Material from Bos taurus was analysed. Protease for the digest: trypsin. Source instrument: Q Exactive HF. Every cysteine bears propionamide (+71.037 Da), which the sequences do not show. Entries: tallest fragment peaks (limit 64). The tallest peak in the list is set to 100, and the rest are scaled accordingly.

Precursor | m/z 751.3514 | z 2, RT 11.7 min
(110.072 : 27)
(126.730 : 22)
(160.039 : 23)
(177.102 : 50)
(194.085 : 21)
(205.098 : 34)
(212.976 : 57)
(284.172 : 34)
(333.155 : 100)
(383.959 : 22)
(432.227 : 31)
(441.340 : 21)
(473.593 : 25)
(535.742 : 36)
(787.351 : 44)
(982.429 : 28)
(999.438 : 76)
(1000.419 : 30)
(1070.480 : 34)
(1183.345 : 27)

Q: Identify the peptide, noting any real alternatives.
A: GFQVAPDHHNDHK
Reliability: 99%

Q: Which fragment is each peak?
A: immonium H = 110.07; a2 = 177.10; b2 = 205.10; y2 = 284.17; b3 = 333.16; b4 = 432.23; y9++ = 535.74; y6 = 787.35; y8 = 999.44; y9 = 1070.48

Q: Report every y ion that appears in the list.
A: y2, y6, y8 and y9.

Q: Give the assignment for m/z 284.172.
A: m/z 284.172 corresponds to y2, i.e. the last 2 residues (HK), charge 1+.

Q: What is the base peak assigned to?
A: Ion b3 is the peak at m/z 333.155: the first 3 residues (GFQ), charge 1+.